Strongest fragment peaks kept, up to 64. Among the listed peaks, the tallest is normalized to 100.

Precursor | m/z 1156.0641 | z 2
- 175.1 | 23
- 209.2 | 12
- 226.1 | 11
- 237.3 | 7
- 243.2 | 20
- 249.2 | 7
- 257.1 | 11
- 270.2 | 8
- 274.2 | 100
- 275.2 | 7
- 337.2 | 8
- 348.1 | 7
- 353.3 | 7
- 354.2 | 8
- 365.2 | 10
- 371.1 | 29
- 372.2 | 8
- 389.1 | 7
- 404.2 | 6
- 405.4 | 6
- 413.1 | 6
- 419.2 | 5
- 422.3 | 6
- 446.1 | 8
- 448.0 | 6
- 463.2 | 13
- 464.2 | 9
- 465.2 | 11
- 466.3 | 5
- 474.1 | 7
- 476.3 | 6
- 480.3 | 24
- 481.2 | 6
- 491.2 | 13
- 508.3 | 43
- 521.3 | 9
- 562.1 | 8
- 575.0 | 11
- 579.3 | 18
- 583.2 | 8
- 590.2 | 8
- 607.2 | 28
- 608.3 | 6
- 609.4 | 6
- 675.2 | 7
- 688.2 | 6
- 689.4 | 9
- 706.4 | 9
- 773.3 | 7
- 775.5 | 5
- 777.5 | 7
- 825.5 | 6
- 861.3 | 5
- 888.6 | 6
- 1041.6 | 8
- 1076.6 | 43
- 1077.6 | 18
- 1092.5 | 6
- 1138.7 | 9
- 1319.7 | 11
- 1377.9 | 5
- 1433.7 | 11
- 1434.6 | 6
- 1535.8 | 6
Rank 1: NQQHVVATGGQDGMLSIWDVR - 99%
Formula: C98H155N31O32S; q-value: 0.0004; Taxon: Homo sapiens; Termini: one end was not made by the enzyme; Residues whose order the peaks leave open: N1-Q2, Q11-D12, G13-M14, S16-W18
Fragment ions: 175.1 [y1 +R], 274.2 [y2 +V], 389.1 [y3 +D], 775.5 [y6 +SIW], 888.6 [y7 +L], 1076.6 [y9 +GM], 1319.7 [y11 +QD], 1433.7 [y13 +GG], 243.2 [b2 +NQ], 371.1 [b3 +Q], 508.3 [b4 +H], 607.2 [b5 +V], 706.4 [b6 +V], 777.5 [b7 +A], 257.1 [y2-17], 226.1 [b2-17], 353.3 [b3-18], 354.2 [b3-17], 491.2 [b4-17], 590.2 [b5-17], 689.4 [b6-17], 861.3 [b8-17], 480.3 [a4], 579.3 [a5], 1092.5 [a11], 608.3 [b5 iso1], 1077.6 [y9 iso1], 1434.6 [y13 iso1]

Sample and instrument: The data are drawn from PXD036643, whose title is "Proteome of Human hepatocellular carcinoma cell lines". The biological source of the sample is Homo sapiens. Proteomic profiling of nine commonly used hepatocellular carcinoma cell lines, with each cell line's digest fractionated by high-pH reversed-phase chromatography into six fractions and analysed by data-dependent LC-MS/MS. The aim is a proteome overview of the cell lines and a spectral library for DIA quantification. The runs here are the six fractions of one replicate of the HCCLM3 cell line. Sample conditions: run type: fraction series; strain: HCCLM3; material: cultured cells; health: hepatocellular carcinoma; medium: DMEM with 10% fetal bovine serum; extract: whole-cell lysate tryptic peptides, high-pH reversed-phase fractionated; fraction: 5. Proteolysis was carried out with trypsin. Fragment spectra were generated by HCD and measured on Q Exactive HF. Fragment tolerance: 0.5 m/z.